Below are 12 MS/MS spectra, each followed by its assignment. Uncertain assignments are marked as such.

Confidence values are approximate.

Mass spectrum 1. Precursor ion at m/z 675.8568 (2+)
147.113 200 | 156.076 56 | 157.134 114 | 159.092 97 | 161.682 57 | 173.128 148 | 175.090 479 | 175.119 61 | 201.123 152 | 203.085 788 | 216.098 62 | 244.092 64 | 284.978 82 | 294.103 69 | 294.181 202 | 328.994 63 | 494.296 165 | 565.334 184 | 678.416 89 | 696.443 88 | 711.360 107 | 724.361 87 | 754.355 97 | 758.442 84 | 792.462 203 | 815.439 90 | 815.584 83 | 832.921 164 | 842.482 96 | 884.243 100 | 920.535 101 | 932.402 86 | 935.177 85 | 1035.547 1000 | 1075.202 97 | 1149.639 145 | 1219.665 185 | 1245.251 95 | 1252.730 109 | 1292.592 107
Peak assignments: y1 at 147.11, SL-CO internal at 173.13, a2 at 175.09, SL internal at 201.12, b2 at 203.09, DQ-CO internal at 216.10, DQ internal at 244.09, y2 at 294.18, y4 at 494.30, y5 at 565.33, y6 at 678.42, y7 at 792.46, y9 at 1035.55, y11 at 1219.67
Possible identities: {"MALDQNLASLFK": 0.99}

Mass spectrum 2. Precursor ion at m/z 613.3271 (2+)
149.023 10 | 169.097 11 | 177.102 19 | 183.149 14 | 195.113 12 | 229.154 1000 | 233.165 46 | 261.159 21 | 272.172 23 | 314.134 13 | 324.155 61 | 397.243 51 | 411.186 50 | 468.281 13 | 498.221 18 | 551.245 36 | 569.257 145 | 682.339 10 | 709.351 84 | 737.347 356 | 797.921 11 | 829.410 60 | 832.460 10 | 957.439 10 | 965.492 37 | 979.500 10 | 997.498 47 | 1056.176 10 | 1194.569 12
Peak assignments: AP internal at 169.10, PP internal at 195.11, y2 at 229.15, a2 at 233.17, b2 at 261.16, PES internal at 314.13, PPE internal at 324.16, y4 at 397.24, PPES internal at 411.19, y5 at 468.28, PPESS internal at 498.22, PPESSA internal at 569.26, b8 at 829.41, y10 at 965.49, b10 at 997.50
Possible identities: {"IFPPESSAPAPL": 0.80}

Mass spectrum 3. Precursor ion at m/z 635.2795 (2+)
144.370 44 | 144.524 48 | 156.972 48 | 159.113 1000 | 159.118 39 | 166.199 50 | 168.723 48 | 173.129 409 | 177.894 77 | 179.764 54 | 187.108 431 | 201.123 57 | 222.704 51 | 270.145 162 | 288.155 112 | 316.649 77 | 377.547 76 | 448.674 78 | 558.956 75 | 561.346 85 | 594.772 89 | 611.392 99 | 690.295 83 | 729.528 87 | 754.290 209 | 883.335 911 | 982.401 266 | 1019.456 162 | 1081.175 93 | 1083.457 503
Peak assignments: no ion series assigned
Possible identities: unidentified

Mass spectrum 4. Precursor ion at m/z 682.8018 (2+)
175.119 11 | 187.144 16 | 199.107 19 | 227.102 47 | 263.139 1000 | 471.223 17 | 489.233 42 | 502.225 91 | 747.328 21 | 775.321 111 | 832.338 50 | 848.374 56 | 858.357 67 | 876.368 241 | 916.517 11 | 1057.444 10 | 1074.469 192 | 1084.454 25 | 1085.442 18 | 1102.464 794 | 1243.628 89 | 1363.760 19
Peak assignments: TP internal at 199.11, PE internal at 227.10, y2 at 263.14, y4-H2O at 471.22, y4 at 489.23, b4 at 502.23, a7 at 747.33, b7 at 775.32, a8 at 848.37, b8-H2O at 858.36, b8 at 876.37, a10 at 1074.47, b10-H2O at 1084.45, b10-NH3 at 1085.44, b10 at 1102.46
Possible identities: {"RETDGSETPEPF": 0.90}

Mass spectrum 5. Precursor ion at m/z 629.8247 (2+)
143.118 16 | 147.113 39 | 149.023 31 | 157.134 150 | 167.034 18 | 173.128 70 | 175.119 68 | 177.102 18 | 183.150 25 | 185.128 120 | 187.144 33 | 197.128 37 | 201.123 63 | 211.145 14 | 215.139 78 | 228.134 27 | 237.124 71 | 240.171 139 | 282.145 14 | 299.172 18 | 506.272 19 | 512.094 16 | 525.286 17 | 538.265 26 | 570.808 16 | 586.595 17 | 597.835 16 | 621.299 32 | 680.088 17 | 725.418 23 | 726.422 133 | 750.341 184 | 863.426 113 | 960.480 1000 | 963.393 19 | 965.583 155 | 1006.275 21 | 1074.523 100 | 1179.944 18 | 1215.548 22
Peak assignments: a2 at 157.13, y1 at 175.12, PL-CO internal at 183.15, b2 at 185.13, PL internal at 211.15, LN internal at 228.13, b3-NH3 at 282.15, b3 at 299.17, y3 at 506.27, y4 at 621.30, y5 at 750.34, y6 at 863.43, y7 at 960.48, y8 at 1074.52
Possible identities: {"ALNPLEDW[Dioxidation]LR": 0.90}

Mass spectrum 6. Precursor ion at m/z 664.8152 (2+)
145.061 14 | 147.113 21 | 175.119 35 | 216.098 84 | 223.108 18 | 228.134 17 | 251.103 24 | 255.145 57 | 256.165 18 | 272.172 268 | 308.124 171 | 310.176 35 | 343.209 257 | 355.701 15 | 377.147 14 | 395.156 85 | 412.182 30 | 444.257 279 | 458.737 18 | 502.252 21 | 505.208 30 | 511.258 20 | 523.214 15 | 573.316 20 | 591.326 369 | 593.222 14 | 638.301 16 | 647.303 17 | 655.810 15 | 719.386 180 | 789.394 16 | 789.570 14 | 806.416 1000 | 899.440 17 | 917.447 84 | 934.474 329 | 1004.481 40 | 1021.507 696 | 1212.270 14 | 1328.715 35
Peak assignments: b2 at 145.06, y1 at 175.12, SQ internal at 216.10, YS-CO internal at 223.11, YS internal at 251.10, y2-NH3 at 255.15, y2 at 272.17, b3 at 308.12, y3 at 343.21, b4-H2O at 377.15, b4 at 395.16, y4 at 444.26, y8-H2O²⁺ at 458.74, y9-H2O²⁺ at 502.25, b5-H2O at 505.21, y9²⁺ at 511.26, b5 at 523.21, y5-H2O at 573.32, y5 at 591.33, b6-NH3 at 593.22, precursor-H2O²⁺ at 655.81, y6 at 719.39, y7-NH3 at 789.39, y7 at 806.42, y8-NH3 at 917.45, y8 at 934.47, y9-NH3 at 1004.48, y9 at 1021.51
Possible identities: {"SGYSQSQFTAPR": 0.99}

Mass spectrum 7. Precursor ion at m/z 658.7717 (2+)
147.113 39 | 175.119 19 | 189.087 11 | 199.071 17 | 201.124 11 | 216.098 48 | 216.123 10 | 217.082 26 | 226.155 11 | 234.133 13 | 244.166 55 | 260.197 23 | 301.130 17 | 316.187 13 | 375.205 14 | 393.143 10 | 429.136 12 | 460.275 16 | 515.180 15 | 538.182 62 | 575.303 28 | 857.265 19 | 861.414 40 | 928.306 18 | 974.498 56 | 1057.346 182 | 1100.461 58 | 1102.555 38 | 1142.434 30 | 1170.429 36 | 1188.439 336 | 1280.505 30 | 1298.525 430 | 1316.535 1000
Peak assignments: y1 at 147.11, a2 at 189.09, b2-H2O at 199.07, b2 at 217.08, y2 at 260.20, y4 at 460.28, y5 at 575.30, b7 at 857.27, b8 at 928.31, b9 at 1057.35, y9 at 1100.46, a10 at 1142.43, b10 at 1170.43, precursor at 1316.54
Possible identities: {"SEMEVQDAELK + a calcium ion in place of two protons (+37.947 Da) (site open)": 0.90}

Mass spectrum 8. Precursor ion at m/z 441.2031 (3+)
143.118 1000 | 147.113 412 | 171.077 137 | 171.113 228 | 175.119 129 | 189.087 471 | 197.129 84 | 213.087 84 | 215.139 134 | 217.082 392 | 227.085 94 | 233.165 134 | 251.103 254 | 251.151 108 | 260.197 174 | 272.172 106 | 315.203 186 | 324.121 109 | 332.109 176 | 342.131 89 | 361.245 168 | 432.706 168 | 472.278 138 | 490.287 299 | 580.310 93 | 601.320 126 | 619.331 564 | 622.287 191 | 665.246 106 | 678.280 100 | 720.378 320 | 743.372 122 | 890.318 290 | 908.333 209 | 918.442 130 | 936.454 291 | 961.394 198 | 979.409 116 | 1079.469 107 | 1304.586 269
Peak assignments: y1 at 147.11, a2 at 215.14, y3 at 315.20, b6 at 665.25, b8-H2O at 890.32, b8 at 908.33, y9-NH3 at 961.39, y10 at 1079.47
Possible identities: {"ELTAPDENVPAK with a calcium ion in place of two protons (+37.947 Da); the site is not settled": 0.40}

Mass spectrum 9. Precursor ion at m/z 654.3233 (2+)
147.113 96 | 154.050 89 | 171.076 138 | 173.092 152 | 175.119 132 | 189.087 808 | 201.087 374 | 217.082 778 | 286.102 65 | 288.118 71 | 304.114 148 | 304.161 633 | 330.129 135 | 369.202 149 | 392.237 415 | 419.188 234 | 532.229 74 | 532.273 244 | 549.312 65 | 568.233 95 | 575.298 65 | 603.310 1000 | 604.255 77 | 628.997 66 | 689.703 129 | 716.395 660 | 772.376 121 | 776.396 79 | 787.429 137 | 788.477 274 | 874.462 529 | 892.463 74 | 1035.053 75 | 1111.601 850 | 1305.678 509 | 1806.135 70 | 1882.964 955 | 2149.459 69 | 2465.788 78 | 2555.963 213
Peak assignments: y1 at 175.12, y2 at 304.16, y3 at 419.19, y4 at 532.27, y5 at 603.31, y6 at 716.40, y7 at 787.43, y8 at 874.46
Possible identities: {"MSSQSALALDER": 0.90}

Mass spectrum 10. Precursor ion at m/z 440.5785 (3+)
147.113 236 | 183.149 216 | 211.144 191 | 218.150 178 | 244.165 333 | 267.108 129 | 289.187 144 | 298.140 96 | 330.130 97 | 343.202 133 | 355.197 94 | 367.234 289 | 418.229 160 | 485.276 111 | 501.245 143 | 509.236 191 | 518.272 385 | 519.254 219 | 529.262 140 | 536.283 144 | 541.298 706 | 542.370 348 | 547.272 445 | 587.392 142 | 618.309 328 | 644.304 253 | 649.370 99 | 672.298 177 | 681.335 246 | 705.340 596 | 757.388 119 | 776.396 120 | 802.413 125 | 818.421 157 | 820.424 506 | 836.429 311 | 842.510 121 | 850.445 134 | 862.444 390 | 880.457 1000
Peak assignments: y1 at 147.11, y2 at 218.15, y3 at 289.19, AEE internal at 330.13, b6-NH3²⁺ at 343.20, y4 at 418.23, b4-NH3 at 485.28, y5-H2O at 529.26, y5 at 547.27, y6 at 618.31, y7 at 705.34, y8 at 818.42
Possible identities: {"YKPLLSAEEAAK": 0.99}

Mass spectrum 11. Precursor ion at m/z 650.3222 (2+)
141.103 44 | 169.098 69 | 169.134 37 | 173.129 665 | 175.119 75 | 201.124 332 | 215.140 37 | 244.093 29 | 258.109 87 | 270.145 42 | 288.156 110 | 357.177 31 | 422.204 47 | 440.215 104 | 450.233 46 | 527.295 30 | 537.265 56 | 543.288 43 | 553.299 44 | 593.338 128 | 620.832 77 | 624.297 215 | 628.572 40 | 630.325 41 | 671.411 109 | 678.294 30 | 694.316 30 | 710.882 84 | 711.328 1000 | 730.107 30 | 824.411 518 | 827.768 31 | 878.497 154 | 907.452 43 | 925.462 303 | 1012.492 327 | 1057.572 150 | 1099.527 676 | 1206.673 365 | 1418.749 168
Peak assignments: a2 at 173.13, y1 at 175.12, b2 at 201.12, TL internal at 215.14, b3-H2O at 270.15, b3 at 288.16, b4-H2O at 357.18, y4 at 450.23, y5 at 537.27, y6 at 624.30, y7 at 711.33, y8 at 824.41, y9-H2O at 907.45, y9 at 925.46, y10 at 1012.49, y11 at 1099.53
Possible identities: {"SLSSTLSSSSSTR": 0.99}

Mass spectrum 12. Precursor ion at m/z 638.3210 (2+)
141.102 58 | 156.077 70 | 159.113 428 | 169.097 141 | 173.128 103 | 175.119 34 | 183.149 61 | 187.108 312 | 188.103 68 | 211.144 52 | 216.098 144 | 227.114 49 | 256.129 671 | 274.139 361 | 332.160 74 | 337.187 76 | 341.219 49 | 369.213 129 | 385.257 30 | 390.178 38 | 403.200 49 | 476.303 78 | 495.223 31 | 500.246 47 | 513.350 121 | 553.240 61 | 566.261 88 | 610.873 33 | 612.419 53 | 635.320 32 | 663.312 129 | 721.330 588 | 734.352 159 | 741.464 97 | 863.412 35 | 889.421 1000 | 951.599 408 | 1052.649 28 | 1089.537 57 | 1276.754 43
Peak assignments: y1 at 156.08, a2 at 159.11, b2-H2O at 169.10, IP-CO internal at 183.15, b2 at 187.11, IP internal at 211.14, y2 at 227.11, b3-H2O at 256.13, b3 at 274.14, PAY internal at 332.16, PAPA internal at 337.19, b4-H2O at 369.21, y3 at 390.18, APAY internal at 403.20, PAYY internal at 495.22, y4 at 553.24, PAYYA internal at 566.26, PAPAYY internal at 663.31, y6 at 721.33, y8 at 889.42, y10 at 1089.54
Possible identities: {"SVSIPAPAYYAH": 0.99}

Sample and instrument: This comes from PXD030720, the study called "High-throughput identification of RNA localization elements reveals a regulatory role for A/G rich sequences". The sample was taken from Mus musculus. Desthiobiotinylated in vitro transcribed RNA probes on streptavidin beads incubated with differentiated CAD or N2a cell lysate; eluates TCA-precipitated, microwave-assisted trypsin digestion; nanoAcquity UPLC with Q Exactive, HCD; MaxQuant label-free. Enzyme: trypsin. What were the spectra measured on? Q Exactive HF. Fragment peaks have been charge-reduced to 1+ wherever their charge could be determined.